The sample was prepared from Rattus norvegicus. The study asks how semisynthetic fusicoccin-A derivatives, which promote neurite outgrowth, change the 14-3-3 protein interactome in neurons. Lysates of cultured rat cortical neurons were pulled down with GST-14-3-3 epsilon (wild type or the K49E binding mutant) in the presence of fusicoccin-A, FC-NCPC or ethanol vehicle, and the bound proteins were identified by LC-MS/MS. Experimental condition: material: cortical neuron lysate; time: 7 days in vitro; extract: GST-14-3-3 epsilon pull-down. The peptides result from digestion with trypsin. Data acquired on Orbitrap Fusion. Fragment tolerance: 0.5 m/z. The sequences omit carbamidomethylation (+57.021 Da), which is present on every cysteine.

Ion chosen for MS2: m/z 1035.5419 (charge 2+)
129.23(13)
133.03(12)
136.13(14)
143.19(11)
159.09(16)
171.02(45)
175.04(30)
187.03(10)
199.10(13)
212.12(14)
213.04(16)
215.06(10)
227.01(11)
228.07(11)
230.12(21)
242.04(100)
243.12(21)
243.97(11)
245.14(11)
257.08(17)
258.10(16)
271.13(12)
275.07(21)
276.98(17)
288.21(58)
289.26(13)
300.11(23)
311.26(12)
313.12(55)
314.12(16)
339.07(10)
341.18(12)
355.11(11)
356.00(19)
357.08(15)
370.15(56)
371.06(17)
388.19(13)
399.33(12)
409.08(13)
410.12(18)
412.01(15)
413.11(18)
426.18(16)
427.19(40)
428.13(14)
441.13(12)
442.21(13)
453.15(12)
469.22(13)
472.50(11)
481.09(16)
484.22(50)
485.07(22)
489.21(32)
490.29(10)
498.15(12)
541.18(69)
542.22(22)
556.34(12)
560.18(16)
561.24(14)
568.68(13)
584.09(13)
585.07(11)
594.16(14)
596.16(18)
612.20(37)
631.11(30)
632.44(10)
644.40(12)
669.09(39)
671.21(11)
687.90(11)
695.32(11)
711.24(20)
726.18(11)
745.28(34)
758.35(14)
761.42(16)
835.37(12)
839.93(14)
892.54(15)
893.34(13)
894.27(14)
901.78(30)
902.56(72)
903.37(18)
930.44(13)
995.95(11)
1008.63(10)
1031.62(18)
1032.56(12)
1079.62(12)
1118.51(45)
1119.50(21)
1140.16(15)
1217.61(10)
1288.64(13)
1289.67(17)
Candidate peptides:
1. [Acetyl]-AGAAGGGGAGLAVSTGLEAATLQK (confident)
Modifications: acetylation on the N-terminus
Calculated monoisotopic mass: 2069.0753 Da
Precursor error: -2.9 ppm
Backbone bonds with an ion: 18 of 23
Observed mass: 2069.069 Da
Order not shown by the fragments: A1-G2, G16-A19, Q23-K24
Fragment matches: y2 = 275.07; y3 = 388.19; y4 = 489.21; y5 = 560.18; y9 = 930.44; y10 = 1031.62; y11 = 1118.51; y12 = 1217.61; y13 = 1288.64; b2 = 171.02; b3 = 242.04; b4 = 313.12; b5 = 370.15; b6 = 427.19; b7 = 484.22; b8 = 541.18; b9 = 612.20; b10 = 669.09; y2-H2O = 257.08; b6-H2O = 409.08; b9-H2O = 594.16; b12-H2O = 835.37; b5+i = 371.06; b6+i = 428.13; b7+i = 485.07; y4+i = 490.29; y10+i = 1032.56; y11+i = 1119.50